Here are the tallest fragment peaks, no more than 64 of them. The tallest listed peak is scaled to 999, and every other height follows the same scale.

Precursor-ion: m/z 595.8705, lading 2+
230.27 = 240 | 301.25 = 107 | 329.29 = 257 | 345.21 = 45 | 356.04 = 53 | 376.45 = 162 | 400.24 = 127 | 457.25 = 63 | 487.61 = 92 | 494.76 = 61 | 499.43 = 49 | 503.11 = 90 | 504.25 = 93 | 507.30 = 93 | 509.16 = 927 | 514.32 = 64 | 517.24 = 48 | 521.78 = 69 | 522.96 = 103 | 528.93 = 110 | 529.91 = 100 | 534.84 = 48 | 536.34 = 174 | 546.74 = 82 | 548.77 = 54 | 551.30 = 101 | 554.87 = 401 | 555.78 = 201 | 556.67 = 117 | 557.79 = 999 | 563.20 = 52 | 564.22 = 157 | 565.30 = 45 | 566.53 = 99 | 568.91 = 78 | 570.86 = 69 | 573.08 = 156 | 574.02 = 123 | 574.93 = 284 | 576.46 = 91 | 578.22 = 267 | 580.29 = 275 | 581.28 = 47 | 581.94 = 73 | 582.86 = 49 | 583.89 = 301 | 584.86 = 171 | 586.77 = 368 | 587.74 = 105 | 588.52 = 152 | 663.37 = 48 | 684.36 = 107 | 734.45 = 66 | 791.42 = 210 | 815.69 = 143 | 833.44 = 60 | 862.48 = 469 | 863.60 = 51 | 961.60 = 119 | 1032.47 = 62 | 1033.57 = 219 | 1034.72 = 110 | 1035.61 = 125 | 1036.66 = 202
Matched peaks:
- y1 +K[TMT6plex], 376.45
- y2 +M, 507.30
- y4 +GK[Acetyl], 734.45
- y5 +G, 791.42
- y6 +A, 862.48
- b1 +[TMT6plex]-V, 329.29
- b2 +A, 400.24
- b3 +G, 457.25
- b4 +G, 514.32
- b5 +K[Acetyl], 684.36
- a1, 301.25
- precursor-18(2+), 586.77
- y6 13C, 863.60
Possible sequences: {"[TMT6plex]-VAGGK[Acetyl]MK[TMT6plex]": "99%"}
PTMs: a TMT 6/10/11-plex tag on the N-terminus, acetylation on K5 and a TMT 6/10/11-plex tag on K7 | Chemical formula: C47[13C]8H97N11[15N]2O13S | Monoisotopic mass: 1189.7259 Da | Precursor mass error: +0.5 ppm | Matched intensity: 21% | Cleavages seen: 6 of 6 | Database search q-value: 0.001 | Protein: Probable ATP-dependent RNA helicase DDX47 (DDX47, Q9H0S4) | Precursor neutral mass: 1189.726 Da | Order not shown by the fragments: none

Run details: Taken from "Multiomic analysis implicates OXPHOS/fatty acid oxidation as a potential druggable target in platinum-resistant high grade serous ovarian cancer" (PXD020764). The sample comes from Homo sapiens. Conditions of this sample: material: cells; health: high grade serous ovarian cancer; extract: acetyl-lysine peptide enrichment (acetylome); multiplexed conditions: cell line pairs (platinum-sensitive and resistant), carboplatin 8 h, 24 h or vehicle, plus bridge channel. Protease used: trypsin. Acquisition details: instrument Orbitrap Fusion, fragmentation CID. Expect fragment mass errors of up to 0.5 m/z.